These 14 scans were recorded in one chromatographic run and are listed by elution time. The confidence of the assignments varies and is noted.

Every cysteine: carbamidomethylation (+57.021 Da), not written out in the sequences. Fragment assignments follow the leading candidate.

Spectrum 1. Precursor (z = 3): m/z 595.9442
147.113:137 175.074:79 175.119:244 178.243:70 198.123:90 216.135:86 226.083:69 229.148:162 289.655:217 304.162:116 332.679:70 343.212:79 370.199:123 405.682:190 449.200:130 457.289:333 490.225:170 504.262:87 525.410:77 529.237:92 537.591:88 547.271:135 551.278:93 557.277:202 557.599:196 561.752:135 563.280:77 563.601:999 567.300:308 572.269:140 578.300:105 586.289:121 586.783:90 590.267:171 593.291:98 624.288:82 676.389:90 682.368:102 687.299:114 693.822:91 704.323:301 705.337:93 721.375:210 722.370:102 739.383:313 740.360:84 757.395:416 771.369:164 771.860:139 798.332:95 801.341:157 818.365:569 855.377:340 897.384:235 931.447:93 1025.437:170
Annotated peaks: {"147.113": "y(1)", "198.123": "b(2)-H2O", "216.135": "b(2)", "229.148": "y(4)++", "343.212": "y(3)-NH3", "457.289": "y(4)", "563.280": "precursor-H3PO4+++", "590.267": "precursor-NH3+++", "624.288": "y(5)", "687.299": "b(7)-NH3", "704.323": "b(7)", "757.395": "y(8)-H3PO4", "771.369": "b(16)-H3PO4++", "801.341": "b(8)-NH3", "818.365": "b(8)", "855.377": "y(8)", "931.447": "b(9)"}
Proposed peptides:
1. KSTGDSQNLGSSS[Phospho]PGRK (confidence 0.85)
Mods: phosphorylation on S13
Precursor mass error: +3.0 ppm
Cleavages seen: 7 of 16
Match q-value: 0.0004
From protein: Growth arrest-specific protein 7 (Gas7, Q60780)
Location: 96-112
Measured neutral mass: 1784.811 Da
Order not fixed by the main ion series: K1-S2, T3-Q7, G10-S12, P14-R16

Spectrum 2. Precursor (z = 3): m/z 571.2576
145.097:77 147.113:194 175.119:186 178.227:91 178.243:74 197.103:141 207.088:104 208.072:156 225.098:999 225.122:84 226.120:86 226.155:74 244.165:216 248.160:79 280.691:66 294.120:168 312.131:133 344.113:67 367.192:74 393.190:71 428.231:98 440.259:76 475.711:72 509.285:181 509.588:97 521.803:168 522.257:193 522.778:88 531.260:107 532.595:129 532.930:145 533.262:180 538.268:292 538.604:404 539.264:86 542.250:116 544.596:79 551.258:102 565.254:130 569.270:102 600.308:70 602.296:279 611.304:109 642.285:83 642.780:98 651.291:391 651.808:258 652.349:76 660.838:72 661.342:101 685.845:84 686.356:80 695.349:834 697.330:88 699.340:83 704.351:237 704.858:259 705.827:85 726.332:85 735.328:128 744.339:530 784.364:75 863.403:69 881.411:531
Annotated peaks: {"175.119": "y(1)", "197.103": "a(2)", "207.088": "b(2)-H2O", "225.098": "b(2)", "294.120": "b(3)-H2O", "312.131": "b(3)", "367.192": "b(7)-H3PO4++", "393.190": "b(4)-H2O", "538.604": "precursor-H3PO4+++", "542.250": "y(14)+++", "551.258": "y(5)-H2O", "565.254": "precursor-H2O+++", "569.270": "y(5)", "602.296": "y(11)-H3PO4++", "642.285": "y(11)-H2O++", "642.780": "y(11)-NH3++", "651.291": "y(11)++", "695.349": "y(13)-H3PO4++", "697.330": "y(6)", "735.328": "y(13)-H2O++", "744.339": "y(13)++", "784.364": "y(7)", "863.403": "y(8)-H2O", "881.411": "y(8)"}
Proposed peptides:
1. SHSVPRS[Phospho]PSQGSYSR (confidence 0.95)
Mods: phosphorylation on S7
Precursor mass error: +2.0 ppm
Cleavages seen: 9 of 14
From protein: Pleckstrin homology domain-containing family A member 6 (Plekha6, Q7TQG1)
Location: 453-467
Measured neutral mass: 1710.751 Da
Order not fixed by the main ion series: P5-S7, G11-S14

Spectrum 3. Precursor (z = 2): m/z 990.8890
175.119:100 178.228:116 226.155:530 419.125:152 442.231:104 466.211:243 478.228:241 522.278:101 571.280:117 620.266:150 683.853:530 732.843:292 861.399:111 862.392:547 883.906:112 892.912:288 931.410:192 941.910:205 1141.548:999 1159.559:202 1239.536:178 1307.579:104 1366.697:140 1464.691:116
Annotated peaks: {"175.119": "y(1)", "226.155": "int. PK", "419.125": "b(4)-H3PO4", "466.211": "y(9)-H3PO4++", "478.228": "y(4)", "571.280": "y(11)-H3PO4++", "620.266": "y(11)++", "683.853": "y(13)-H3PO4++", "732.843": "y(13)++", "862.392": "y(8)", "931.410": "y(9)-H3PO4", "941.910": "precursor-H3PO4++", "1141.548": "y(11)-H3PO4", "1239.536": "y(11)", "1366.697": "y(13)-H3PO4", "1464.691": "y(13)"}
Proposed peptides:
1. S[Phospho]M[Oxidation]SDPKPLS[Phospho]PTADESSR (confidence 0.65)
2. SM[Oxidation]S[Phospho]DPKPLS[Phospho]PTADESSR (confidence 0.25)
From protein: Protein piccolo (Pclo, Q9QYX7)
Location: 3608-3624
Measured neutral mass: 1979.763 Da

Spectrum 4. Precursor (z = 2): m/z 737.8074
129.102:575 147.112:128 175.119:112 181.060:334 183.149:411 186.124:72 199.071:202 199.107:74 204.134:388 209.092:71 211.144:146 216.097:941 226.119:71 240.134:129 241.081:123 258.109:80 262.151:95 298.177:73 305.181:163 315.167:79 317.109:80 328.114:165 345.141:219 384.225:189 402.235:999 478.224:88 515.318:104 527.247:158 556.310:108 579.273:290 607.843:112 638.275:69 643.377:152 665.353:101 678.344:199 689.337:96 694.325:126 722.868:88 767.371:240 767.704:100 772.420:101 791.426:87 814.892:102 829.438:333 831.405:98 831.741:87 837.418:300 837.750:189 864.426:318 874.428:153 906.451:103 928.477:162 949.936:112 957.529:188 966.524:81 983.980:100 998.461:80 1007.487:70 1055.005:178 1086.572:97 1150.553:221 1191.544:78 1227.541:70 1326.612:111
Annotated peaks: {"175.119": "y(1)", "262.151": "y(2)", "478.224": "y(4)", "579.273": "y(5)", "678.344": "y(6)", "791.426": "y(7)", "906.451": "y(8)", "1191.544": "y(11)-H3PO4"}
Proposed peptides:
1. ANS[Phospho]DTDLVTSESR (confidence 0.75)
2. ANSDT[Phospho]DLVTSESR (confidence 0.10)
From protein: E3 ubiquitin-protein ligase HECW2 (Hecw2, Q6I6G8)
Location: 46-58
Measured neutral mass: 1473.600 Da

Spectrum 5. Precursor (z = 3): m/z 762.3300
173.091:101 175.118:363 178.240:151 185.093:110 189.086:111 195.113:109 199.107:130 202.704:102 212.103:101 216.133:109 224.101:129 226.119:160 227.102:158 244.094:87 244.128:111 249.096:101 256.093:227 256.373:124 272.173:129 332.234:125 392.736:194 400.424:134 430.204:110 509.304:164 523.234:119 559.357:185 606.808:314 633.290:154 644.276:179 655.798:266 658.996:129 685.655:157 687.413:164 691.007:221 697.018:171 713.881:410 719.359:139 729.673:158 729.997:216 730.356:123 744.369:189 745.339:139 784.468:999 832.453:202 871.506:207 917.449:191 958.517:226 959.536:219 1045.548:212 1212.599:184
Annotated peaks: {"175.118": "y(1)", "226.119": "int. PGA", "256.093": "b(3)-H3PO4", "392.736": "y(8)++", "559.357": "y(5)", "687.413": "y(7)", "729.673": "precursor-H3PO4+++", "784.468": "y(8)", "871.506": "y(9)", "958.517": "y(10)", "1045.548": "y(11)"}
Proposed peptides:
1. DAS[Phospho]PGRGS[Phospho]HSQSSSPGALTLGR (confidence 0.40)
2. DAS[Phospho]PGRGSHS[Phospho]QSSSPGALTLGR (confidence 0.30)
3. DAS[Phospho]PGRGSHSQS[Phospho]SSPGALTLGR (confidence 0.05)
4. DASPGRGS[Phospho]HS[Phospho]QSSSPGALTLGR (confidence 0.05)
From protein: Synapsin-1 (Syn1, O88935)
Location: 425-446
Measured neutral mass: 2283.968 Da

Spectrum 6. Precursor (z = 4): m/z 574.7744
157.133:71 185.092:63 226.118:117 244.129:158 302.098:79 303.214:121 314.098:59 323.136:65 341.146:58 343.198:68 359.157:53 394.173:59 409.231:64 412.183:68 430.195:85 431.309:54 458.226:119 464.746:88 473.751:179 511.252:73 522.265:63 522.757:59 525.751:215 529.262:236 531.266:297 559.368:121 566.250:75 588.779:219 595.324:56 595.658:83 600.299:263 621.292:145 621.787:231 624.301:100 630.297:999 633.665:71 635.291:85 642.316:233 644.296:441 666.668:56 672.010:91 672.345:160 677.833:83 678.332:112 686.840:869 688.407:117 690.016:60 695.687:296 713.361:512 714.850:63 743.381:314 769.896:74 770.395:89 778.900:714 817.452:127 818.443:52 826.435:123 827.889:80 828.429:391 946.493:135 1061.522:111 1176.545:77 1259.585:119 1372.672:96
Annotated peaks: {"458.226": "y(8)++", "522.757": "y(9)++", "529.262": "y(4)"}
Proposed peptides:
1. MVGTVIM[Oxidation]MKMNEDGLTPEQR (confidence 0.15)
2. MVGTVIMM[Oxidation]KMNEDGLTPEQR (confidence 0.15)
3. MVGTVIMMKM[Oxidation]NEDGLTPEQR (confidence 0.10)
Measured neutral mass: 2295.068 Da

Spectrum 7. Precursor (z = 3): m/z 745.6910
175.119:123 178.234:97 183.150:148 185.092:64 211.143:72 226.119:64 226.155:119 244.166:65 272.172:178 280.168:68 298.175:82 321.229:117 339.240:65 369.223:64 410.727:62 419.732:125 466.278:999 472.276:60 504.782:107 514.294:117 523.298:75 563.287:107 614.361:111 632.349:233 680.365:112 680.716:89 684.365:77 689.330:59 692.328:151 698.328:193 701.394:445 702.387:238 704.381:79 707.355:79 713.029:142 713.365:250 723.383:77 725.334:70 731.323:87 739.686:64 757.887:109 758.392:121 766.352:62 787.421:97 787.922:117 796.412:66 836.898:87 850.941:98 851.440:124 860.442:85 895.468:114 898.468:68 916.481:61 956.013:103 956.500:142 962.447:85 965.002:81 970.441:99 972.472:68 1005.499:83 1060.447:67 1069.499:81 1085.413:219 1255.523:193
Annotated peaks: {"175.119": "y(1)", "226.155": "b(2)", "272.172": "y(2)", "280.168": "int. PLS-H2O", "298.175": "int. PLS", "321.229": "b(3)-H2O", "339.240": "b(3)", "369.223": "y(3)", "466.278": "y(4)", "523.298": "y(10)-H3PO4++", "563.287": "y(10)-H2O++", "632.349": "y(6)-H3PO4", "704.381": "b(14)-H3PO4++", "713.029": "precursor-H3PO4+++", "713.365": "precursor-H3PO4+++ M+1", "723.383": "y(14)-H3PO4++", "739.686": "precursor-H2O+++"}
Proposed peptides:
1. KPLSVS[Phospho]PSTDGLRSPS[Phospho]PPPR (confidence 0.50)
2. KPLS[Phospho]VSPSTDGLRSPS[Phospho]PPPR (confidence 0.30)
Measured neutral mass: 2234.051 Da

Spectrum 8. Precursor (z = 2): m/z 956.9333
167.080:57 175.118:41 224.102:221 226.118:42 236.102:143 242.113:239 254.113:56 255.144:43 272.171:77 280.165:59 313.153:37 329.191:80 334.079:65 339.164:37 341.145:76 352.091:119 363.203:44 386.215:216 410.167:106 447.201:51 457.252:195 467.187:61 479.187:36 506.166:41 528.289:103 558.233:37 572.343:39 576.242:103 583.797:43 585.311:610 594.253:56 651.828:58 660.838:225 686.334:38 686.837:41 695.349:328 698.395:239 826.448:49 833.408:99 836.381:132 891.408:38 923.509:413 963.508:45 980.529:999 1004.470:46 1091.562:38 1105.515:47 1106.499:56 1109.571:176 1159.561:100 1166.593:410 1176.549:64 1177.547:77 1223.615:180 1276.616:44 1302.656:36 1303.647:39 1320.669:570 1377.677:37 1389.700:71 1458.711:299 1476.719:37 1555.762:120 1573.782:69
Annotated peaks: {"175.118": "y(1)", "224.102": "b(2)-H2O", "226.118": "int. QP", "242.113": "b(2)", "255.144": "y(2)-NH3", "272.171": "y(2)", "313.153": "int. QPS", "329.191": "y(3)", "334.079": "int. PSS[Phospho]-H2O", "339.164": "b(3)", "341.145": "int. PGGE", "352.091": "int. PSS[Phospho]", "386.215": "y(4)", "457.252": "y(5)", "506.166": "int. PSS[Phospho]PG", "528.289": "y(6)", "583.797": "y(13)++", "585.311": "y(7)", "651.828": "y(15)-H2O++", "660.838": "y(15)++", "695.349": "y(16)-H3PO4++", "698.395": "y(8)", "826.448": "y(9)", "836.381": "y(18)++", "891.408": "y(19)-H2O++", "923.509": "y(10)", "963.508": "y(11)-NH3", "980.529": "y(11)", "1091.562": "y(12)-H2O", "1109.571": "y(12)", "1166.593": "y(13)", "1223.615": "y(14)", "1302.656": "y(15)-H2O", "1303.647": "y(15)-NH3", "1320.669": "y(15)", "1389.700": "y(16)-H3PO4", "1476.719": "y(17)-H3PO4", "1573.782": "y(18)-H3PO4"}
Proposed peptides:
1. [Acetyl]-AQPSS[Phospho]PGGEGPQLGAAGGPR (confidence 0.90)
2. [Acetyl]-AQPS[Phospho]SPGGEGPQLGAAGGPR (confidence 0.05)
Mods: acetylation on the N-terminus and phosphorylation on S5
Precursor mass error: +2.3 ppm
Cleavages seen: 17 of 19
From protein: Spire type actin nucleation factor 1 (Spire1, A0A5H1ZRL1)
Location: 2-21
Measured neutral mass: 1911.852 Da
Order not fixed by the main ion series: A1-Q2, S4-S5

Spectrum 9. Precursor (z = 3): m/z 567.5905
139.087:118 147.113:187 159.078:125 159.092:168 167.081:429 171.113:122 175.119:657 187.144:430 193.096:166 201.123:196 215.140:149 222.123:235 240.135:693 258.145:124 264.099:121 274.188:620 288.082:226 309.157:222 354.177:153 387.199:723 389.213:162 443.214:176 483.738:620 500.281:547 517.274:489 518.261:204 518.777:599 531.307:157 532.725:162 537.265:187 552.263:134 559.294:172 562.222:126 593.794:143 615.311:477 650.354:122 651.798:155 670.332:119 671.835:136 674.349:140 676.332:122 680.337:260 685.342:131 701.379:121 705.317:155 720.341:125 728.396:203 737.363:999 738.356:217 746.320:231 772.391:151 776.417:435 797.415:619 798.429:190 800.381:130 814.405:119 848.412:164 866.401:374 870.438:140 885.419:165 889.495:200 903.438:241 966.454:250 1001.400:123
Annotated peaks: {"175.119": "y(1)", "187.144": "a(2)", "215.140": "b(2)", "274.188": "y(2)", "389.213": "y(3)", "517.274": "y(4)", "552.263": "y(10)-H3PO4++", "680.337": "y(5)", "737.363": "y(6)", "746.320": "b(7)-H2O", "866.401": "y(7)"}
Proposed peptides:
1. TLSPTPS[Phospho]AEGYQDVR (confidence 0.40)
2. TLS[Phospho]PTPSAEGYQDVR (confidence 0.35)
3. TLSPT[Phospho]PSAEGYQDVR (confidence 0.25)
From protein: Actin-binding LIM protein 1 (Ablim1, Q8K4G5)
Location: 473-487
Measured neutral mass: 1699.750 Da

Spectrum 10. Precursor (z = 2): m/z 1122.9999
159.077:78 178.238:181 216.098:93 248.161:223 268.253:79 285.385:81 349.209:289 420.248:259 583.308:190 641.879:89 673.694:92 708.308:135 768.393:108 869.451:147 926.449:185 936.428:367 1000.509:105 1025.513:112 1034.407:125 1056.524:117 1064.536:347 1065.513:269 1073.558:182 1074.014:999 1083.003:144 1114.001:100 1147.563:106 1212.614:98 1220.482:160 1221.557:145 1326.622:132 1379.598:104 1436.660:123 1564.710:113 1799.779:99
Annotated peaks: {"159.077": "int. GT", "216.098": "int. GTG", "248.161": "y(2)", "349.209": "y(3)", "420.248": "y(4)", "583.308": "y(5)", "708.308": "b(6)-H3PO4", "768.393": "y(7)", "869.451": "y(8)", "926.449": "y(9)", "936.428": "b(8)-H3PO4", "1025.513": "y(10)", "1034.407": "b(8)", "1074.014": "precursor-H3PO4++", "1114.001": "precursor-H2O++", "1220.482": "b(10)", "1221.557": "b(11)-H3PO4", "1326.622": "y(13)", "1436.660": "b(14)-H3PO4", "1564.710": "b(15)-H3PO4"}
Proposed peptides:
1. YTMSRS[Phospho]LDGEVGTGQYATTK (confidence 0.40)
2. YTMS[Phospho]RSLDGEVGTGQYATTK (confidence 0.35)
3. YT[Phospho]MSRSLDGEVGTGQYATTK (confidence 0.20)
Measured neutral mass: 2243.985 Da

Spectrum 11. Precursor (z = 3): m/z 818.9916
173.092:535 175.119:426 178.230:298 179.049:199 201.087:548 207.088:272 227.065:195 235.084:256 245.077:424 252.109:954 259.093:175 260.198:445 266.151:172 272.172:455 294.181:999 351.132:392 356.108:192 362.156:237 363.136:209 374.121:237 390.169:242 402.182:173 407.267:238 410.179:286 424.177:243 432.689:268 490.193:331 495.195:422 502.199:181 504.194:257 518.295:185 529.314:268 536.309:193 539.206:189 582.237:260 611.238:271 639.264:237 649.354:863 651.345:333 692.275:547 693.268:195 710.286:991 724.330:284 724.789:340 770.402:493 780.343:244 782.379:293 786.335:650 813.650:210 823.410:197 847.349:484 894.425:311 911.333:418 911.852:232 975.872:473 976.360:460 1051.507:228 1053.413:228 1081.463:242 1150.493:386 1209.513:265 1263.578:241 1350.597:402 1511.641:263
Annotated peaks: {"227.065": "int. DE-H2O", "235.084": "b(2)-NH3", "245.077": "int. DE", "252.109": "b(2)", "259.093": "int. EE", "294.181": "y(2)", "356.108": "int. DEE-H2O", "362.156": "b(3)-H2O", "363.136": "b(3)-NH3", "374.121": "int. DEE", "407.267": "y(3)", "424.177": "b(7)++", "495.195": "b(4)", "504.194": "b(8)++", "518.295": "y(4)-H2O", "536.309": "y(4)", "582.237": "b(5)", "651.345": "y(5)", "692.275": "b(6)-H2O", "693.268": "b(6)-NH3", "710.286": "b(6)", "724.789": "y(12)++", "786.335": "precursor-H3PO4+++", "847.349": "b(7)", "911.333": "b(16)-H3PO4++", "975.872": "b(17)-H3PO4++", "1081.463": "y(9)", "1150.493": "y(10)-H3PO4", "1263.578": "y(11)-H3PO4", "1350.597": "y(12)-H3PO4"}
Proposed peptides:
1. HNQDSQHCSLS[Phospho]GDEEDELFK (confidence 0.95)
Mods: phosphorylation on S11
Precursor mass error: +4.0 ppm
Cleavages seen: 11 of 19
From protein: FK506-binding protein 15 (Fkbp15, Q6P9Q6)
Location: 1149-1168
Measured neutral mass: 2453.953 Da
Order not fixed by the main ion series: H1-N2, Q3-D4, S9-S11, G12-E15, F19-K20

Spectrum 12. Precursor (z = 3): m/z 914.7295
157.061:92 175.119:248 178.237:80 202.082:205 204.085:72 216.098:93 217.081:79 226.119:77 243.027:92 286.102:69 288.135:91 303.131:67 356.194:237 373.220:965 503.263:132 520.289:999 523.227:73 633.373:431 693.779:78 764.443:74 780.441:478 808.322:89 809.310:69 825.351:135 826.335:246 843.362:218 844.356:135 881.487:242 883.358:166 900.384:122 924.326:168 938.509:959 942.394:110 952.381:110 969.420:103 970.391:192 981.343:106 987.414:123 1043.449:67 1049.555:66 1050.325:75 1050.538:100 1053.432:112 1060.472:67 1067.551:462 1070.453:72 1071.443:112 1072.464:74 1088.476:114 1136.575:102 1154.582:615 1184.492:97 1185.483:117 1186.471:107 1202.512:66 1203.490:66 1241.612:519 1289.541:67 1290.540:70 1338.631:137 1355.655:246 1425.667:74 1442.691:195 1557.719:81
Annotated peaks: {"175.119": "y(1)", "202.082": "int. NS", "216.098": "int. TN", "217.081": "int. ES", "303.131": "int. STN", "356.194": "y(3)-NH3", "373.220": "y(3)", "503.263": "y(4)-NH3", "520.289": "y(4)", "633.373": "y(5)", "780.441": "y(6)", "843.362": "b(8)-H3PO4", "881.487": "y(7)", "900.384": "b(9)-H3PO4", "938.509": "y(8)", "987.414": "b(10)-H3PO4", "1067.551": "y(9)", "1136.575": "y(10)-H2O", "1154.582": "y(10)", "1185.483": "b(22)++", "1202.512": "b(12)-H3PO4", "1241.612": "y(11)", "1289.541": "b(13)-H3PO4", "1290.540": "b(13)-H3PO4 M+1", "1338.631": "y(12)-NH3", "1355.655": "y(12)", "1425.667": "y(13)-NH3", "1442.691": "y(13)"}
Proposed peptides:
1. QGS[Phospho]RESTDGSTNSNSSEGTFIFPTR (confidence 0.40)
2. QGSRES[Phospho]TDGSTNSNSSEGTFIFPTR (confidence 0.40)
3. QGSREST[Phospho]DGSTNSNSSEGTFIFPTR (confidence 0.15)
4. QGSRESTDGS[Phospho]TNSNSSEGTFIFPTR (confidence 0.05)
From protein: Regulating synaptic membrane exocytosis protein 3 (Rims3, Q80U57)
Location: 102-126
Measured neutral mass: 2741.167 Da

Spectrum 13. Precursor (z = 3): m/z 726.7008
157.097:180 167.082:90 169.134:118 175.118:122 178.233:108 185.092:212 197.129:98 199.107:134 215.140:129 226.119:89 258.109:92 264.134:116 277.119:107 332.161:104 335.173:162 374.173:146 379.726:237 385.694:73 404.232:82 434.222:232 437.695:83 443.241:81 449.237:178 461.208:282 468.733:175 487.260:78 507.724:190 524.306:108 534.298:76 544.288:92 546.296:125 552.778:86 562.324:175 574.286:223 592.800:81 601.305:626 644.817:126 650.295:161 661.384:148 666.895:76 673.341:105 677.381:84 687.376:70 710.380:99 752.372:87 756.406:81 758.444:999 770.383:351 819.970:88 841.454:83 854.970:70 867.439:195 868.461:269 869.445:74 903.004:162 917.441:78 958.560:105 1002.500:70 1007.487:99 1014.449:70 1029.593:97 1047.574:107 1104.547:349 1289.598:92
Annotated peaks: {"258.109": "b(3)-H2O", "379.726": "y(8)++", "449.237": "y(5)", "562.324": "y(6)", "661.384": "y(7)", "758.444": "y(8)", "819.970": "y(16)++", "903.004": "y(18)-H3PO4++", "958.560": "y(10)", "1002.500": "y(19)++", "1007.487": "b(20)-H2O++", "1029.593": "y(11)"}
Proposed peptides:
1. SSTPS[Phospho]PERQVASIPVLSGGTK (confidence 0.80)
2. SST[Phospho]PSPERQVASIPVLSGGTK (confidence 0.05)
From protein: Intermembrane lipid transfer protein VPS13C (Vps13c, Q8BX70)
Location: 837-857
Measured neutral mass: 2177.081 Da

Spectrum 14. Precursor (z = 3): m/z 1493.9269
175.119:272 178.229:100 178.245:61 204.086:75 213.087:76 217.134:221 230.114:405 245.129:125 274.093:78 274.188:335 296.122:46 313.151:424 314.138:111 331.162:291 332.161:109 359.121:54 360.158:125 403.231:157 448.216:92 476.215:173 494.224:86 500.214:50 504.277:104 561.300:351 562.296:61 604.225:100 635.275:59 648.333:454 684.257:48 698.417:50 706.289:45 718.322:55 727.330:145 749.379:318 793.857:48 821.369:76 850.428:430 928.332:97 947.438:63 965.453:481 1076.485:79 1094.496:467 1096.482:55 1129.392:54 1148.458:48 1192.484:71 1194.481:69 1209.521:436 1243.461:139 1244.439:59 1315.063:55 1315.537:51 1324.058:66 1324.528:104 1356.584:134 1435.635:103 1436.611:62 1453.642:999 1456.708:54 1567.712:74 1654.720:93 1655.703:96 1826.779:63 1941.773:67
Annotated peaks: {"175.119": "y(1)", "213.087": "b(2)-NH3", "217.134": "int. PF-CO", "230.114": "b(2)", "245.129": "int. PF", "274.188": "y(2)", "313.151": "b(3)-H2O", "314.138": "b(3)-NH3", "331.162": "b(3)", "332.161": "int. PFS", "360.158": "int. PFD", "403.231": "y(3)", "476.215": "b(4)-H2O", "494.224": "b(4)", "500.214": "int. PTDW", "504.277": "y(4)", "561.300": "y(5)", "604.225": "int. PFDED", "648.333": "y(6)", "718.322": "y(13)-H2O++", "727.330": "y(13)++", "749.379": "y(7)", "850.428": "y(8)", "947.438": "y(9)-H2O", "965.453": "y(9)", "1076.485": "y(10)-H2O", "1094.496": "y(10)", "1209.521": "y(11)", "1356.584": "y(12)", "1435.635": "y(13)-H2O", "1436.611": "y(13)-NH3", "1453.642": "y(13)", "1654.720": "y(15)", "1826.779": "y(17)"}
Proposed peptides:
1. TQTYPTDWS[Phospho]DDESNNPFSSTDANGDSNPFDEDTTSGTEVR (confidence 0.40)
2. TQTYPT[Phospho]DWSDDESNNPFSSTDANGDSNPFDEDTTSGTEVR (confidence 0.25)
3. TQTYPTDWSDDES[Phospho]NNPFSSTDANGDSNPFDEDTTSGTEVR (confidence 0.10)
4. TQTYPTDWSDDESNNPFSS[Phospho]TDANGDSNPFDEDTTSGTEVR (confidence 0.05)
Measured neutral mass: 4478.759 Da

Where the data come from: The material is from Mus musculus. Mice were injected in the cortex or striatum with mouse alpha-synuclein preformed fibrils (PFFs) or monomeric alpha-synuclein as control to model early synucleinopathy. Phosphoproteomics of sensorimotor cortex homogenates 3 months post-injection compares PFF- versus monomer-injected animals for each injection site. Cortex homogenized in ammonium bicarbonate with inhibitors, acetone precipitated, reduced/alkylated (iodoethanol), barocycler trypsin digestion, C18 desalting, PolyMAC phosphopeptide enrichment; nanoLC C18 160-min gradient, Orbitrap Fusion Lumos DDA HCD. Sample conditions: strain: C57; material: sensorimotor cortex homogenate; treatment: monomeric alpha-synuclein (control); time: 3 months post-injection; extract: phosphopeptide enrichment (PolyMAC). Protein cleavage by trypsin. Mass spectrometer Orbitrap Fusion Lumos, fragmentation HCD.